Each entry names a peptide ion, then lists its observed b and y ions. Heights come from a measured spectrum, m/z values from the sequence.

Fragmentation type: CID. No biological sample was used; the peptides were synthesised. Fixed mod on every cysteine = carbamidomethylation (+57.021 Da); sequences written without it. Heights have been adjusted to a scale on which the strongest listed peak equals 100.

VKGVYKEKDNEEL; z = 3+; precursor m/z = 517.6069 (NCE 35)
710.359 ... 100.0 <b12++>; 662.325 ... 70.0 <y11++>; 645.838 ... 19.0 <b11++>; 726.372 ... 16.0 <y12++>;
228.171 ... 6.0 <b2+>; 502.748 ... 5.0 <y8++>; 504.230 ... 3.0 <y4+>; 581.317 ... 3.0 <b10++>;
584.280 ... 3.0 <y9++>; 402.734 ... 2.0 <b7++>; 466.782 ... 2.0 <b8++>; 524.295 ... 2.0 <b9++>;
547.324 ... 2.0 <b5+>; 633.814 ... 2.0 <y10++>; 675.419 ... 2.0 <b6+>; 876.395 ... 2.0 <y7+>;
384.261 ... 1.0 <b4+>; 747.352 ... 1.0 <y6+>

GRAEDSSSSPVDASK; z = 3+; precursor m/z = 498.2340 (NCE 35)
616.269 ... 100.0 <b6+>; 308.669 ... 43.8 <y6++>; 439.217 ... 43.8 <y9++>; 352.185 ... 37.5 <y7++>;
703.301 ... 37.5 <b7+>; 395.701 ... 31.2 <y8++>; 790.333 ... 18.8 <b8+>; 877.365 ... 12.5 <b9+>

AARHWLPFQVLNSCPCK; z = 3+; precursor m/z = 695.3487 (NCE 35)
675.321 ... 100.0 <y11++>; 735.405 ... 95.0 <b6+>; 603.830 ... 58.0 <b10++>; 660.372 ... 53.0 <b11++>;
878.386 ... 43.0 <y7+>; 554.296 ... 39.0 <b9++>; 765.302 ... 38.0 <y6+>; 840.925 ... 26.0 <b14++>;
977.454 ... 23.0 <y8+>; 404.196 ... 22.0 <y3+>; 368.206 ... 19.0 <b6++>; 717.394 ... 19.0 <b12++>;
651.259 ... 18.0 <y5+>; 760.910 ... 17.0 <b13++>; 564.227 ... 14.0 <y4+>; 969.467 ... 13.0 <b16++>;
490.267 ... 12.0 <b8++>; 979.526 ... 10.0 <b8+>; 622.321 ... 9.0 <b5+>; 832.458 ... 9.0 <b7+>;
731.863 ... 8.0 <y12++>; 1105.513 ... 8.0 <y9+>; 1349.634 ... 8.0 <y11+>; 416.732 ... 6.0 <b7++>;
436.242 ... 6.0 <b4+>; 553.260 ... 4.0 <y9++>; 1107.585 ... 4.0 <b9+>; 489.231 ... 3.0 <y8++>;
824.902 ... 3.0 <y13++>; 971.482 ... 3.0 <y15++>; 307.143 ... 2.0 <y2+>; 311.664 ... 2.0 <b5++>;
626.794 ... 2.0 <y10++>; 889.451 ... 2.0 <b15++>; 1206.653 ... 2.0 <b10+>; 1252.581 ... 2.0 <y10+>;
1319.737 ... 2.0 <b11+>; 299.183 ... 1.0 <b3+>; 439.697 ... 1.0 <y7++>

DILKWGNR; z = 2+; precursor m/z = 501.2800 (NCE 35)
532.263 ... 100.0 <y4+>; 660.358 ... 41.0 <y5+>; 387.224 ... 39.0 <y6++>; 443.767 ... 31.0 <y7++>;
346.183 ... 26.0 <y3+>; 229.118 ... 21.0 <b2+>; 773.442 ... 20.0 <y6+>; 330.682 ... 14.0 <y5++>;
342.202 ... 8.0 <b3+>; 656.377 ... 7.0 <b5+>; 470.297 ... 4.0 <b4+>; 175.119 ... 2.0 <y1+>;
289.162 ... 1.0 <y2+>; 827.441 ... 1.0 <b7+>

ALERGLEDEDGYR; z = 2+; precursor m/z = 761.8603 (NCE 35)
1128.517 ... 100.0 <b10+>; 395.204 ... 83.0 <y3+>; 884.447 ... 77.0 <b8+>; 639.273 ... 55.0 <y5+>;
605.278 ... 25.0 <y10++>; 1053.448 ... 20.0 <y9+>; 640.378 ... 19.0 <b6+>; 510.231 ... 15.0 <y4+>;
1013.490 ... 14.0 <b9+>; 769.420 ... 13.0 <b7+>; 754.300 ... 11.0 <y6+>; 883.343 ... 8.0 <y7+>;
470.272 ... 7.0 <b4+>; 1185.538 ... 7.0 <b11+>; 1348.602 ... 7.0 <b12+>; 996.427 ... 4.0 <y8+>;
669.800 ... 3.0 <y11++>; 527.294 ... 2.0 <b5+>; 726.342 ... 2.0 <y12++>; 320.692 ... 1.0 <b6++>;
338.182 ... 1.0 <y2+>; 442.727 ... 1.0 <b8++>

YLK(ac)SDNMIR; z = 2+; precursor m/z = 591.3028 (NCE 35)
735.345 ... 100.0 <y6+>; 453.229 ... 71.0 <y7++>; 905.451 ... 67.0 <y7+>; 447.260 ... 65.0 <b3+>;
648.313 ... 18.0 <y5+>; 277.155 ... 13.0 <b2+>; 509.771 ... 13.0 <y8++>; 533.286 ... 11.0 <y4+>;
534.292 ... 10.0 <b4+>; 447.705 ... 8.0 <b7++>; 288.203 ... 7.0 <y2+>; 649.319 ... 7.0 <b5+>;
419.243 ... 4.0 <y3+>; 894.403 ... 4.0 <b7+>; 1007.487 ... 4.0 <b8+>; 175.119 ... 2.0 <y1+>;
763.362 ... 2.0 <b6+>; 1018.535 ... 1.0 <y8+>

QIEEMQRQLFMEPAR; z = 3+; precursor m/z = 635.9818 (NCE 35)
750.360 ... 100.0 <y6+>; 603.292 ... 94.1 <y5+>; 832.898 ... 88.2 <y13++>; 472.251 ... 35.3 <y4+>;
343.209 ... 29.4 <y3+>; 703.855 ... 29.4 <y11++>; 768.377 ... 29.4 <y12++>; 578.793 ... 23.5 <b9++>;
522.251 ... 17.7 <b8++>; 652.327 ... 17.7 <b10++>; 863.444 ... 17.7 <y7+>; 375.684 ... 11.8 <y6++>;
458.221 ... 11.8 <b7++>; 574.306 ... 11.8 <y9++>; 782.368 ... 11.8 <b12++>

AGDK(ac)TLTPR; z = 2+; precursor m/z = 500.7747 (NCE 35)
373.219 ... 100.0 <y3+>; 272.172 ... 94.0 <y2+>; 587.351 ... 45.0 <y5+>; 628.330 ... 40.0 <b6+>;
729.378 ... 40.0 <b7+>; 486.303 ... 31.0 <y4+>; 414.198 ... 24.0 <b4+>; 436.745 ... 23.0 <y7++>;
379.232 ... 10.0 <y6++>; 515.246 ... 10.0 <b5+>; 465.256 ... 8.0 <y8++>; 757.457 ... 7.0 <y6+>;
175.119 ... 6.0 <y1+>; 872.484 ... 4.0 <y7+>; 244.093 ... 3.0 <b3+>; 826.430 ... 3.0 <b8+>;
243.655 ... 1.0 <y4++>; 258.127 ... 1.0 <b5++>

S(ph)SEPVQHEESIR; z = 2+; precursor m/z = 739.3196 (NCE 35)
547.783 ... 100.0 <y9++>; 655.820 ... 23.0 <y11++>; 770.379 ... 14.0 <y6+>; 1094.559 ... 14.0 <y9+>;
898.438 ... 10.0 <y7+>; 504.278 ... 8.0 <y4+>; 633.320 ... 8.0 <y5+>; 375.235 ... 7.0 <y3+>;
612.304 ... 5.0 <y10++>; 384.080 ... 4.0 <b3+>; 652.264 ... 4.0 <b11++>; 708.260 ... 4.0 <b6+>;
449.723 ... 3.0 <y7++>; 288.203 ... 2.0 <y2+>; 845.319 ... 2.0 <b7+>; 1103.404 ... 2.0 <b9+>;
552.206 ... 1.0 <b9++>; 580.201 ... 1.0 <b5+>; 974.362 ... 1.0 <b8+>

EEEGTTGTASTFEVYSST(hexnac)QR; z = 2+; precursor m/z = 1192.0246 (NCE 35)
840.392 ... 100.0 <y13++>; 969.950 ... 91.0 <y16++>; 1439.617 ... 74.0 <b14+>; 944.432 ... 54.0 <y6+>;
876.358 ... 40.0 <b9+>; 1319.611 ... 36.0 <y9+>; 1602.681 ... 36.0 <b15+>; 781.369 ... 34.0 <y5+>;
1064.438 ... 32.0 <b11+>; 1736.797 ... 32.0 <y14+>; 1043.500 ... 31.0 <y7+>; 1507.691 ... 29.0 <y11+>;
1211.506 ... 21.0 <b12+>; 1340.549 ... 21.0 <b13+>; 1172.543 ... 19.0 <y8+>; 647.252 ... 17.0 <b6+>;
963.390 ... 17.0 <b10+>; 694.337 ... 13.0 <y4+>; 607.305 ... 11.0 <y3+>; 1578.728 ... 11.0 <y12+>;
1689.713 ... 11.0 <b16+>; 1127.503 ... 10.0 <y19++>; 704.273 ... 9.0 <b7+>; 1679.776 ... 9.0 <y13+>;
868.902 ... 8.0 <y14++>; 919.426 ... 8.0 <y15++>; 1420.659 ... 7.0 <y10+>; 805.321 ... 5.0 <b8+>;
789.868 ... 3.0 <y12++>; 1837.845 ... 3.0 <y15+>; 388.135 ... 2.0 <b3+>; 445.157 ... 2.0 <b4+>;
1995.914 ... 1.0 <y17+>

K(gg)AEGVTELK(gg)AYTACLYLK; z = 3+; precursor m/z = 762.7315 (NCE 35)
1031.523 ... 100.0 <y8+>; 1102.560 ... 92.0 <y9+>; 868.460 ... 82.0 <y7+>; 942.489 ... 71.0 <b8+>;
696.375 ... 67.0 <y5+>; 729.395 ... 62.0 <y11++>; 599.315 ... 54.0 <b5+>; 628.336 ... 54.0 <b10++>;
987.006 ... 54.0 <y16++>; 672.853 ... 50.0 <y10++>; 829.405 ... 45.0 <b7+>; 844.440 ... 45.0 <y13++>;
932.467 ... 41.0 <b15++>; 700.362 ... 40.0 <b6+>; 592.817 ... 36.0 <b9++>; 709.867 ... 30.0 <b11++>;
922.485 ... 30.0 <y15++>; 314.182 ... 28.0 <b2+>; 1013.999 ... 28.0 <b16++>; 1022.525 ... 28.0 <y17++>;
1070.541 ... 22.0 <b17++>; 443.225 ... 21.0 <b3+>; 536.344 ... 21.0 <y4+>; 767.412 ... 18.0 <y6+>;
875.925 ... 16.0 <b14++>; 423.260 ... 13.0 <y3+>; 793.916 ... 13.0 <y12++>; 795.910 ... 13.0 <b13++>;
471.748 ... 12.0 <b8++>; 551.784 ... 12.0 <y9++>; 415.206 ... 11.0 <b7++>; 516.265 ... 11.0 <y8++>;
1344.698 ... 10.0 <y10+>; 500.246 ... 8.0 <b4+>; 268.676 ... 7.0 <y4++>; 300.161 ... 7.0 <b5++>;
348.691 ... 7.0 <y5++>; 1184.627 ... 7.0 <b9+>; 260.197 ... 6.0 <y2+>; 434.733 ... 6.0 <y7++>;
384.210 ... 4.0 <y6++>; 1255.664 ... 4.0 <b10+>; 350.685 ... 2.0 <b6++>; 250.627 ... 1.0 <b4++>;
1457.782 ... 1.0 <y11+>

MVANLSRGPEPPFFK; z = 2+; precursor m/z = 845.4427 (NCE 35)
1055.530 ... 100.0 <b10+>; 635.355 ... 72.0 <y5+>; 772.413 ... 17.0 <b7+>; 730.388 ... 14.0 <y13++>;
1161.605 ... 8.0 <y10+>; 1396.704 ... 8.0 <b13+>; 918.472 ... 6.0 <y8+>; 538.302 ... 5.0 <y4+>;
694.870 ... 4.0 <y12++>; 698.856 ... 4.0 <b13++>; 829.435 ... 4.0 <b8+>; 1152.583 ... 4.0 <b11+>;
1543.773 ... 4.0 <b14+>; 294.181 ... 3.0 <y2+>; 625.322 ... 3.0 <b12++>; 637.848 ... 3.0 <y11++>;
441.250 ... 2.0 <y3+>; 529.280 ... 2.0 <b5+>; 576.795 ... 2.0 <b11++>; 764.398 ... 2.0 <y6+>;
779.922 ... 2.0 <y14++>; 926.488 ... 2.0 <b9+>; 1074.573 ... 2.0 <y9+>; 1274.689 ... 2.0 <y11+>;
861.451 ... 1.0 <y7+>; 1459.769 ... 1.0 <y13+>